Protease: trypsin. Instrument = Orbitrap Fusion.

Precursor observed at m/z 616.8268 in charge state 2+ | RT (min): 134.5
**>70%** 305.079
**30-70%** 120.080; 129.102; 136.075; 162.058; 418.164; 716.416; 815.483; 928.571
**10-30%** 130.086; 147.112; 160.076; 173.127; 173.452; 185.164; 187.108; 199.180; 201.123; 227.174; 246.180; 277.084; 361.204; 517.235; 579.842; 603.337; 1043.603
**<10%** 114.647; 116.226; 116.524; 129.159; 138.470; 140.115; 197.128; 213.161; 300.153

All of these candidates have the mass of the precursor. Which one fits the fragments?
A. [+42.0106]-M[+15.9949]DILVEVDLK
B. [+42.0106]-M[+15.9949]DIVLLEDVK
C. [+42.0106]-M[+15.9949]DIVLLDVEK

B = [+42.0106]-M[+15.9949]DIVLLEDVK.

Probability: 0.99
Peak labels:
m/z 147.11: y1
m/z 246.18: y2
m/z 361.20: y3
m/z 603.34: y5
m/z 716.42: y6
m/z 815.48: y7
m/z 928.57: y8
m/z 1043.60: y9
m/z 305.08: b2
m/z 418.16: b3
m/z 517.24: b4
m/z 129.10: y1-H2O
m/z 130.09: y1-NH3
m/z 162.06: a1
m/z 277.08: a2
m/z 185.16: int IV-CO
m/z 199.18: int LL-CO
m/z 213.16: int IV
m/z 227.17: int LL